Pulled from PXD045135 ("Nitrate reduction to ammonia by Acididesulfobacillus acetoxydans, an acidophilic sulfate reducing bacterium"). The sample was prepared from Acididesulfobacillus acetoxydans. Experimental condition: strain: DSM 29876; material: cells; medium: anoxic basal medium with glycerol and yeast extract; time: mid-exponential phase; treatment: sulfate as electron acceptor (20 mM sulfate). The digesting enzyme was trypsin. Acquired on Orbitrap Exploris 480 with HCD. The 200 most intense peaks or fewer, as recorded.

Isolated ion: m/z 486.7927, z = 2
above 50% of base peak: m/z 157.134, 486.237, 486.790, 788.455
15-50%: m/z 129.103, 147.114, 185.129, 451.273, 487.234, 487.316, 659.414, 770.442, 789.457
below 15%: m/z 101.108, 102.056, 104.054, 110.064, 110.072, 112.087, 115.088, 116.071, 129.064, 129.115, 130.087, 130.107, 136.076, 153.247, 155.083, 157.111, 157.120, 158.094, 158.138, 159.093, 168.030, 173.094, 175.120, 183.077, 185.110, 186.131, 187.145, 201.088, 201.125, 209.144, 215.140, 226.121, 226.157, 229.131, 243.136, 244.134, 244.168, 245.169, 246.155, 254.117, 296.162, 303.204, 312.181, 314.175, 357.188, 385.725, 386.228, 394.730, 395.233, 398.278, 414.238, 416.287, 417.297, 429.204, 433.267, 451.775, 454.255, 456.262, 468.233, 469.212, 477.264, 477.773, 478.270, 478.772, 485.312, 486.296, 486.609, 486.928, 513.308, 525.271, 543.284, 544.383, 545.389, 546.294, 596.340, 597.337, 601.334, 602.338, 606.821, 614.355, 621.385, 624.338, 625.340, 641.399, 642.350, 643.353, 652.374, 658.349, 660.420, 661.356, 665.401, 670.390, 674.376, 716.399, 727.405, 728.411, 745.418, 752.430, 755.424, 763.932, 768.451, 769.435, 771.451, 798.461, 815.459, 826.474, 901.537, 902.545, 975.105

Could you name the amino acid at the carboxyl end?
Lysine (K).

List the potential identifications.
* ALEDKLGVK	99%

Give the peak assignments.
788.455 = y7; 157.134 = a2; 486.790 = p^2+; 129.103 = y1-H2O; 185.129 = b2; 789.457 = y7 M+1; 659.414 = y6; 451.273 = y8^2+; 147.114 = y1; 770.442 = y7-H2O; 385.725 = y7-H2O^2+; 544.383 = y5; 130.087 = y1-NH3; 451.775 = y8^2+ M+1; 416.287 = y4; 478.270 = p-NH3^2+; 303.204 = y3; 660.420 = y6 M+1; 102.056 = imm(E); 771.451 = y7-H2O M+1; 901.537 = y8; 394.730 = y7^2+; 386.228 = y7-H2O^2+ M+1; 215.140 = int LE-CO; 826.474 = b8; 158.138 = a2 M+1; 243.136 = int LE; 398.278 = y4-H2O; 727.405 = b7; 478.772 = p-NH3^2+ M+1; 902.545 = y8 M+1; 186.131 = b2 M+1; 545.389 = y5 M+1; 652.374 = b6-H2O; 670.390 = b6; 429.204 = b4; 728.411 = b7 M+1; 314.175 = b3; 130.107 = y1-H2O M+1; 395.233 = y7^2+ M+1; 414.238 = int DKLG; 296.162 = b3-H2O; 641.399 = y6-H2O; 101.108 = imm(K)

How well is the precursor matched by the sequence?
Taking 486.7898 as the calculated m/z, the error equals +5.9 ppm.

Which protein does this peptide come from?
Transcription regulator HTH, LysR (DEACI_1906, A0A8S0WFQ0), residues 37 to 45.

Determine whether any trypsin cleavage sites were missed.
The peptide has 1, after K5.